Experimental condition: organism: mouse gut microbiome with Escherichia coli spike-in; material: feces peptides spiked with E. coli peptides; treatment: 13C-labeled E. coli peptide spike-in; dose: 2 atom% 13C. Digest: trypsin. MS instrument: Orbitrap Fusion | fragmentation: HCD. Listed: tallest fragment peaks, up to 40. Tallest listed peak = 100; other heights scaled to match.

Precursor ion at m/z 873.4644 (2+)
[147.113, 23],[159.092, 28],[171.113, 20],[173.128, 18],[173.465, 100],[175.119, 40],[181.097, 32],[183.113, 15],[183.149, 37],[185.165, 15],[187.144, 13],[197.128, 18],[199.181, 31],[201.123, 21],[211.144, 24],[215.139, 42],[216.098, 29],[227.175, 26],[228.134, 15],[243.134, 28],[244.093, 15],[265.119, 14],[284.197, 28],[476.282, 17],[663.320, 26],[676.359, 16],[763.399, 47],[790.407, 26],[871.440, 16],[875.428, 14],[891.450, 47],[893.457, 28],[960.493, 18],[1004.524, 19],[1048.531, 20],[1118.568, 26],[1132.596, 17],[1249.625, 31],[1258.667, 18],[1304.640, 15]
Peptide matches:
- LLGVNPFNQPGVEAYK | tentative, 40%
- ILGVNPFNQPGVEAYK | tentative, 40%
The I/L forms fit the peaks equally well.
Matched peaks, assuming the first: 147.113 [y1], 763.399 [y7], 891.450 [y8], 1249.625 [y11], 227.175 [b2], 284.197 [b3], 199.181 [a2]